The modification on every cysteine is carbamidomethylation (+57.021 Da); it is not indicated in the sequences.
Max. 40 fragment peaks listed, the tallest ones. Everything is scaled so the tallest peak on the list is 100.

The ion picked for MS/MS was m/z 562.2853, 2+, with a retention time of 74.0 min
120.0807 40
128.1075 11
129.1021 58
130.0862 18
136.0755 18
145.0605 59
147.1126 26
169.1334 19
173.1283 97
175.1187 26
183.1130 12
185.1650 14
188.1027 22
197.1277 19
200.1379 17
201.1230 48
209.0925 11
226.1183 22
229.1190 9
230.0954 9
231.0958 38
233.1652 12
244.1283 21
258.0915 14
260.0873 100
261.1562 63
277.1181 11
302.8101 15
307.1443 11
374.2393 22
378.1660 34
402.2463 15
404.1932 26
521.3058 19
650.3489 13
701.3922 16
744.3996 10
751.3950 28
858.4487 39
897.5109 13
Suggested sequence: SGDLTEFLNK (prob. 99%)
Modifications: none
Calculated mass: 1122.5557 Da
Cleavages seen: 8 of 9
Source protein: Protease 3 (ptrA, B4F2F8)
Residues: 105-114
Species: Proteus mirabilis
Neutral mass: 1122.556 Da
Residues the ladder does not order: S1-G2
Annotated peaks: 260.0873 b3, 261.1562 y2, 145.0605 b2, 129.1021 y1-H2O, 120.0807 imm F, 378.1660 int. TEF, 751.3950 y6, 147.1126 y1, 374.2393 y3, 244.1283 y2-NH3, 521.3058 y4, 130.0862 y1-NH3, 650.3489 y5

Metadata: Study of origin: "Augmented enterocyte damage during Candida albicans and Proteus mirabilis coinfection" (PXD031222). Species listed for the study: Candida albicans and Proteus mirabilis HI4320. Conditions of this sample: strain: HI4320; medium: KBM cell culture medium; treatment: none (unconditioned medium); time: 5 h. Protein cleavage by trypsin. The spectra were recorded on Q Exactive HF.